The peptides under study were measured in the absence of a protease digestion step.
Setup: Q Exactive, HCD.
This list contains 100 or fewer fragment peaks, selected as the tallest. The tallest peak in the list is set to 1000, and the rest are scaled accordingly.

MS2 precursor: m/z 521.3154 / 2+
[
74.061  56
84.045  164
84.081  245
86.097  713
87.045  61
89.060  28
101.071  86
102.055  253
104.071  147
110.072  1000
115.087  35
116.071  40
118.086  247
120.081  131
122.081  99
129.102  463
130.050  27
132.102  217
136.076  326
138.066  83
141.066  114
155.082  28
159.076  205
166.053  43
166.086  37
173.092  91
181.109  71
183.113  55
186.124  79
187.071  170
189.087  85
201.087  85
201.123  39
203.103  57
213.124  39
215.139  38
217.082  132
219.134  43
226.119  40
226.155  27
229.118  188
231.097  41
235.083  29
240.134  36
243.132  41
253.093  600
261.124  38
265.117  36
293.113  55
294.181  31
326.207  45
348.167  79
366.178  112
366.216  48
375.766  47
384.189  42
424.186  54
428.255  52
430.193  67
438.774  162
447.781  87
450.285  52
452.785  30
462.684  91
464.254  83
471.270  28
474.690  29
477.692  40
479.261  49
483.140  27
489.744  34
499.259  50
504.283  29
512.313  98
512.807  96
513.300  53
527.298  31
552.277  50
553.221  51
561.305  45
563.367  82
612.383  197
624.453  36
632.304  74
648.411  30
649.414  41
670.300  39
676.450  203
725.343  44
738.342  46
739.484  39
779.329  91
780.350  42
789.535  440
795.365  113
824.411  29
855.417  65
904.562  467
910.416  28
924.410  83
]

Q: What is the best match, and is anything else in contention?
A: HDILIRKF [99%]

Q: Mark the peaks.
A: y1 = 166.086, y2 = 294.181, y3 = 450.285, y4 = 563.367, y5 = 676.450, y6 = 789.535, y7 = 904.562, y7^2+ = 452.785, b2 = 253.093, b3 = 366.178, b4 = 479.261, b4^2+ = 240.134, b7^2+ = 438.774, b2-18 = 235.083, b3-18 = 348.167, b6-17^2+ = 366.216, p-18^2+ = 512.313, internal-DI-28 = 201.123, internal-DI = 229.118, immonium K-17 = 84.081, immonium L/I = 86.097, immonium H = 110.072, immonium F = 120.081

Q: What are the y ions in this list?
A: y1, y2, y3, y4, y5, y6 and y7.

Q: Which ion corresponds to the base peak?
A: m/z: 110.072 | Ion: immonium H | Description: the immonium ion of histidine